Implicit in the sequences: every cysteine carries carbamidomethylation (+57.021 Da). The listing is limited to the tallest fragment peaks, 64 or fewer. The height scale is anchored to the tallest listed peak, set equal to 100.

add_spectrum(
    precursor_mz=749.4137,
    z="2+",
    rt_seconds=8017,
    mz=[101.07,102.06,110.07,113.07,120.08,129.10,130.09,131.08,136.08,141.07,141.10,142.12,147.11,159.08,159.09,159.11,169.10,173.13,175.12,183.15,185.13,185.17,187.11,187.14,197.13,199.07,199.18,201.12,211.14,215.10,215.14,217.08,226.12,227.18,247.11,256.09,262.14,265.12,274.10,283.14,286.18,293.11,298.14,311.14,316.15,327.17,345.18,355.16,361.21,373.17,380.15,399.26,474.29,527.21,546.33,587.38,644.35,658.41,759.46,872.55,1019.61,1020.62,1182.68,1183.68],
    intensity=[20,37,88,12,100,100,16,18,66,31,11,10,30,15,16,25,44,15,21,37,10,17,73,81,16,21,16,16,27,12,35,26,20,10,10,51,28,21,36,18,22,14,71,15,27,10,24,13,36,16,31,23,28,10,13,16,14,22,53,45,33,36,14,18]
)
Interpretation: VSEYFLTALIVDK
How sure: 99%
Next best: none close
Mods: none
Chemical formula: C71H112N14O21
Cleavages seen: 11 of 12
Source protein: Cadherin-5 (Cdh5, P55284)
Fragment assignments: 147.11 y1; 262.14 y2; 361.21 y3; 474.29 y4; 587.38 y5; 658.41 y6; 759.46 y7; 872.55 y8; 1019.61 y9; 1182.68 y10; 187.11 b2; 316.15 b3; 129.10 y1-H2O; 130.09 y1-NH3; 169.10 b2-H2O; 298.14 b3-H2O; 159.11 a2; 286.18 LTA internal; 380.15 SEY internal; 399.26 LTAL internal; 527.21 SEYF internal; 102.06 imm E; 120.08 imm F; 136.08 imm Y; 1020.62 y9 isotope; 1183.68 y10 isotope

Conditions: Sample species: Mus musculus. The sample: genotype: wild type; material: lung; extract: integral membrane fraction (carbonate-extracted); time: adult. The protease here was trypsin.